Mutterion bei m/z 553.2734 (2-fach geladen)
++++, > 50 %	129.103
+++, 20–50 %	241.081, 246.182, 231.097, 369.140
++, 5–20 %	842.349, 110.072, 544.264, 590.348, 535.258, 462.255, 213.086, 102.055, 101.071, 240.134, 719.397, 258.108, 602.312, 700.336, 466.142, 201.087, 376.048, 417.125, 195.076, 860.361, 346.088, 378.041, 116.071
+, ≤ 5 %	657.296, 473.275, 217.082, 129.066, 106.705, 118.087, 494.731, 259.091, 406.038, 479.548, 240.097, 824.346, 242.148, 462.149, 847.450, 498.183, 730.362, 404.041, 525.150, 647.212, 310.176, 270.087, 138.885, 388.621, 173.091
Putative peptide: EEQEKSEKV
P(correct): 0.99
Other contenders: none
Chemical formula: C45H76N12O20
Calculated monoisotopic mass: 1104.5299 Da
Precursor mass error: +2.1 ppm
Intensity explained: 46%
Bonds covered: 6 of 8
Taxon: Homo sapiens
Fragment matches:
101.071  immonium Q
102.055  a1
118.087  y1
217.082  SE internal
231.097  a2
240.097  EQ-H2O internal
241.081  b2-H2O
246.182  y2
258.108  EQ internal
259.091  b2
369.140  b3-H2O
462.255  y4
494.731  b8²⁺
498.183  b4-H2O
544.264  precursor-H2O²⁺
590.348  y5
719.397  y6
842.349  b7-H2O
847.450  y7
860.361  b7

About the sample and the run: Material from Homo sapiens was analysed. HLA class I peptidomes were profiled by immunoprecipitation and LC-MS/MS across several cancer cell lines and primary fibroblasts to examine how protein abundance and turnover shape antigen presentation. Peptides from multiple allelic binding specificities were identified, and binding motifs were determined. Recorded for this sample: strain: HCT116; material: cells; extract: HLA class I bound peptides (immunoprecipitation); method: Q Exactive. Fragmentation | HCD.